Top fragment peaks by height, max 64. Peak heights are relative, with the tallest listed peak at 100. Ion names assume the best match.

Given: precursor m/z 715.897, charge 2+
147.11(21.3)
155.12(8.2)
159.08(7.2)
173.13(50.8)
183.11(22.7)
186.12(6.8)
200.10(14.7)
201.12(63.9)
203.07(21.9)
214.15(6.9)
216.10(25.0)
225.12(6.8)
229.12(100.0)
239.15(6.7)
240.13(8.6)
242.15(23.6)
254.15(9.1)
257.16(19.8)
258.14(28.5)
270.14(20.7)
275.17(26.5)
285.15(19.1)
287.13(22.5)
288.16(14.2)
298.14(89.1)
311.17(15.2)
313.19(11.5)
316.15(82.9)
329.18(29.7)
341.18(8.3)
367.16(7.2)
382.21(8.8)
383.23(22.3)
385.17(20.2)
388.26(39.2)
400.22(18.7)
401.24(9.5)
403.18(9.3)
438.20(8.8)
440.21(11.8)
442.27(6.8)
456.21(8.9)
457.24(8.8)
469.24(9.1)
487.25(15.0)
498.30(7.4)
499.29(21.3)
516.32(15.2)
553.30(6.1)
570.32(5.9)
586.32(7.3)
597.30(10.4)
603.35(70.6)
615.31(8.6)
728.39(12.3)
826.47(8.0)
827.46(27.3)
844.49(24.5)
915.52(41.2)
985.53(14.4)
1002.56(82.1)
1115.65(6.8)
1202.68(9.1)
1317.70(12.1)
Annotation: y1 +K 147.11 | y2 +Q 275.17 | y3 +L 388.26 | y4 +Q 516.32 | y5 +S 603.35 | y7 +QL 844.49 | y8 +A 915.52 | y9 +S 1002.56 | y10 +L 1115.65 | y11 +S 1202.68 | y12 +D 1317.70 | b2 +ID 229.12 | b3 +S 316.15 | y2-18 257.16 | y2-17 258.14 | y4-18 498.30 | y4-17 499.29 | y5-17 586.32 | y7-18 826.47 | y7-17 827.46 | y9-17 985.53 | b3-18 298.14 | a2 201.12 | a3 288.16 | int(SA) 159.08 | int(AQ) 200.10 | int(DS) 203.07 | int(QL-28) 214.15 | int(SQ) 216.10 | int(QL) 242.15 | int(SAQ) 287.13 | int(QLS-18) 311.17 | int(AQL) 313.19 | int(QLS) 329.18 | int(LSAQ) 400.22 | int(DSLS) 403.18 | int(LSQL) 442.27 | int(QLSQ) 457.24
Top hit: IDSLSAQLSQLQK, secure, 99%
Molecular formula: C61H107N17O22; Bond coverage: 11 of 12; Precursor neutral mass: 1429.779 Da

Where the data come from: Taxonomy: Homo sapiens. Recorded for this sample: material: cells; extract: streptavidin pull-down of biotinylated proteins. The proteins underwent trypsin digestion. The data come from Q Exactive HF. Fragments with a clear isotope pattern were recalculated as singly charged ions.